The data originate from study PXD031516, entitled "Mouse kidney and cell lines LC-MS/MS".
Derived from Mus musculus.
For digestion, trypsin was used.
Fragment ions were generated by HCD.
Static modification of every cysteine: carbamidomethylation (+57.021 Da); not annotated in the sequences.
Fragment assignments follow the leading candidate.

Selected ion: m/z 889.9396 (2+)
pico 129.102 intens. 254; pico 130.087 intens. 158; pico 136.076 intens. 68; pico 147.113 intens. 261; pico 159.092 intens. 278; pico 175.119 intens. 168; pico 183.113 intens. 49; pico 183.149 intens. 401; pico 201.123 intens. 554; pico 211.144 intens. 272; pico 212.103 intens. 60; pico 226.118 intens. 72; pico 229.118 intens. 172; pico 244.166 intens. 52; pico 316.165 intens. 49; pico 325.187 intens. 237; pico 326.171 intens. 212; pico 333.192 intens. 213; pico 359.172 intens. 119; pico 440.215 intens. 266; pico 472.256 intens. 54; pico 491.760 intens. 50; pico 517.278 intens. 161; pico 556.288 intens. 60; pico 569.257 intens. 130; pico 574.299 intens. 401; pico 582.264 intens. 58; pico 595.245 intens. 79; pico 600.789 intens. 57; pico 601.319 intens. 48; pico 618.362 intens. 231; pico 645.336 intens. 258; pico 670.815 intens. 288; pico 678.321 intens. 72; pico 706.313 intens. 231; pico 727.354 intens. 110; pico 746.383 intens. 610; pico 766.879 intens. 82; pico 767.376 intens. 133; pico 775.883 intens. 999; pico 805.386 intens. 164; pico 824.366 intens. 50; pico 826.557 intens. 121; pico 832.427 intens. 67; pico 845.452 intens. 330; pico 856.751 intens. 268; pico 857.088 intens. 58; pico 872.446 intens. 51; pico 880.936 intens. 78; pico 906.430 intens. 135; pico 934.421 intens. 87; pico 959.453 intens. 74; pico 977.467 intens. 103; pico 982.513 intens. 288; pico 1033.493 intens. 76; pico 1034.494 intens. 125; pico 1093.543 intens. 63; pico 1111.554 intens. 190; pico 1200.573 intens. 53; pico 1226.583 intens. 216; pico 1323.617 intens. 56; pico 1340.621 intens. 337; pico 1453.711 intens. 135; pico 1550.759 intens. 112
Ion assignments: 129.102 y(1)-H2O | 130.087 y(1)-NH3 | 147.113 y(1) | 159.092 imm(W) | 183.149 internal LP-CO | 201.123 a(2) | 211.144 internal LP | 226.118 internal AGP | 229.118 b(2) | 316.165 y(2)-NH3 | 325.187 internal PIN | 326.171 b(3) | 333.192 y(2) | 440.215 internal PIND | 491.760 y(9)²⁺ | 517.278 y(4) | 569.257 internal PINDE | 574.299 y(5) | 645.336 y(6) | 670.815 y(12)²⁺ | 706.313 internal PINDEH | 727.354 y(13)²⁺ | 746.383 y(7) | 766.879 y(14)-H2O²⁺ | 767.376 y(14)-NH3²⁺ | 775.883 y(14)²⁺ | 832.427 y(15)²⁺ | 845.452 y(8) | 880.936 prec-H2O²⁺ | 906.430 a(8) | 934.421 b(8) | 982.513 y(9) | 1033.493 b(9) | 1093.543 y(10)-H2O | 1111.554 y(10) | 1226.583 y(11) | 1340.621 y(12) | 1453.711 y(13) | 1550.759 y(14)
Best match: DLPINDEHVTAGPSWK [high, 99%]
Theoretical neutral mass: 1777.8635 Da
Mass error: +0.6 ppm
Share of listed intensity explained: 80%
Backbone bonds with an ion: 14 of 15
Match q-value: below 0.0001
Protein: Cyclin-A2 (Ccna2, P51943)
Position in protein: 68-83
Protein's organism: Mus musculus
Measured neutral mass: 1777.865 Da
Order not shown by the fragments: P13-S14